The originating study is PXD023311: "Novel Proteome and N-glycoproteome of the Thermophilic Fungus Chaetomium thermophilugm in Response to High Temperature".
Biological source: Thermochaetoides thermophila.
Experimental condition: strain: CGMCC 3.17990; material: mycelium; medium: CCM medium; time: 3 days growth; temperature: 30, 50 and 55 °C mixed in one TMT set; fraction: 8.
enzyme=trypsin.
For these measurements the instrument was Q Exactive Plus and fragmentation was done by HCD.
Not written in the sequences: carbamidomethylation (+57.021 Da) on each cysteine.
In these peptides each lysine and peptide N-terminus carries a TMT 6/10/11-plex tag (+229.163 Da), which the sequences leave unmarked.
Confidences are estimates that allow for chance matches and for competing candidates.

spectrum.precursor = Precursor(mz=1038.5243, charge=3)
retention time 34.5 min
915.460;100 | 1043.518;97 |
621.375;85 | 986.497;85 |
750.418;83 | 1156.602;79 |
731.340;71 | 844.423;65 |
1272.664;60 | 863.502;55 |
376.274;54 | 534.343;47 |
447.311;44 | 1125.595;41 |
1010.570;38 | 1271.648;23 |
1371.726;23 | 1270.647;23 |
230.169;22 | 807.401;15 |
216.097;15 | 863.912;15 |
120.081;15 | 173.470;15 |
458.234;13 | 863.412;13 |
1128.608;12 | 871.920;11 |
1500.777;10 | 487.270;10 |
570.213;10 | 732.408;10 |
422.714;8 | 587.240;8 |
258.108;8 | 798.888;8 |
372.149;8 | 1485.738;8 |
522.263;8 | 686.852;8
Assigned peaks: [(376.274, "y1 +K"), (447.311, "y2 +A"), (534.343, "y3 +S"), (621.375, "y4 +S"), (750.418, "y5 +E"), (863.502, "y6 +L"), (1010.570, "y7 +F"), (1125.595, "y8 +D"), (1272.664, "y9 +F"), (1371.726, "y10 +V"), (1500.777, "y11 +E"), (487.270, "b3 +GAE"), (731.340, "b5 +ED"), (844.423, "b6 +L"), (915.460, "b7 +A"), (986.497, "b8 +A"), (1043.518, "b9 +G"), (1156.602, "b10 +I"), (1270.647, "b11 +N"), (1485.738, "b13 +TN"), (732.408, "y5-H2O"), (1128.608, "a10"), (216.097, "int NT"), (258.108, "int QE"), (372.149, "int NQE"), (120.081, "F immonium"), (230.169, "whole tag"), (1271.648, "b11 isotope")]
Rank 1: GAEEDLAAGINTNQEVFDFLESSAK
Assignment confidence: almost certain, 99%
Modifications: only the fixed ones
Monoisotopic mass: 3112.5606 Da
Precursor mass error: -3.1 ppm
Share of listed intensity explained: 90%
Backbone bonds with an ion: 20 of 24
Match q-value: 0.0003
From protein: Aconitate hydratase, mitochondrial (CTHT_0062780, G0SE79)
Position in protein: 145-169
Taxon: Chaetomium thermophilum